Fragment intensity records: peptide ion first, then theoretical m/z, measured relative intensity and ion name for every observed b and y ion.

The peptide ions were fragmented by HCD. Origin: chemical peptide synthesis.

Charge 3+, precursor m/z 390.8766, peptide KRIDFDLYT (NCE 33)
120.066 100 y1
257.161 4 b4^2
283.129 3 y2
285.203 3 b2
330.695 4 b5^2
388.208 48 b6^2
398.287 3 b3
444.751 7 b7^2
513.314 19 b4
660.383 10 b5
775.410 85 b6
888.494 16 b7

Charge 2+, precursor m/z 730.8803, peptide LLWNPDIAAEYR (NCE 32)
175.119 6 y1
227.175 18 b2
338.182 19 y2
413.255 7 b3
467.225 4 y3
467.735 16 y8^2
524.757 2 y9^2
527.298 8 b4
538.262 10 y4
609.299 23 y5
722.383 28 y6
837.410 10 y7
934.463 100 y8
1048.506 28 y9
1234.585 15 y10

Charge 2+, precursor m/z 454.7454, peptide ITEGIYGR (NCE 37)
175.119 30 y1
215.139 17 b2
232.140 16 y2
395.204 38 y3
401.203 4 b4
508.288 12 y4
565.309 100 y5
694.352 91 y6
795.400 82 y7

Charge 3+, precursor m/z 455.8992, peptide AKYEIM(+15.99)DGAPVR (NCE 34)
175.119 34 y1
186.124 23 y3^2
200.139 14 b2
274.187 10 y2
363.203 5 b3
371.240 100 y3
376.686 2 b6^2
381.184 2 y7^2
434.199 1 b7^2
437.726 1 y8^2
442.277 20 y4
492.245 12 b4
499.299 51 y5
605.329 17 b5
614.326 48 y6
752.365 1 b6
761.361 4 y7
874.445 1 y8
924.413 3 b8